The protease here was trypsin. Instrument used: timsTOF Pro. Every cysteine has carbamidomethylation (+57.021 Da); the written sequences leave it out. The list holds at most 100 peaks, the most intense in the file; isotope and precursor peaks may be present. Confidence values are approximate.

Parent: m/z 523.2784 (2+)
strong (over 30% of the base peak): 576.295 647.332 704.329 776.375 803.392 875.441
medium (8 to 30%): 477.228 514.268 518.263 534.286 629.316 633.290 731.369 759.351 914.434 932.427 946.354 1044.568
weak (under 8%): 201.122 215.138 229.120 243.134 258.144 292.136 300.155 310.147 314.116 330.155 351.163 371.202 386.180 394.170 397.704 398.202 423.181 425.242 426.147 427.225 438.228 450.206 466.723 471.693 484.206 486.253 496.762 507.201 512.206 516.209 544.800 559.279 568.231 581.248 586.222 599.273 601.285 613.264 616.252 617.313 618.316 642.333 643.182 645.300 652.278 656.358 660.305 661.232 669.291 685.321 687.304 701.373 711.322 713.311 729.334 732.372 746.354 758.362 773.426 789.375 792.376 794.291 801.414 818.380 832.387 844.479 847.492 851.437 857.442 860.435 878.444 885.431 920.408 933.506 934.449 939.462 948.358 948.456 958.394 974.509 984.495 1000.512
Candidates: {"AVVEAVSNEK": "almost certain, 99%"}
Modified residues: none
Elemental formula: C44H76N12O17
Theoretical neutral mass: 1044.5451 Da
Precursor mass error: -2.8 ppm
Observed mass: 1044.542 Da
Specificity: one end was not made by the enzyme
Order not shown by the fragments: N8-K10
Assigned peaks: 258.144 is y2-H2O, 300.155 is int(VEA), 438.228 is y8 2+, 477.228 is y4, 514.268 is prec-H2O 2+, 576.295 is y5, 629.316 is y6-H2O, 647.332 is y6, 656.358 is b7, 758.362 is y7-H2O, 759.351 is y7-NH3, 776.375 is y7, 875.441 is y8, 974.509 is y9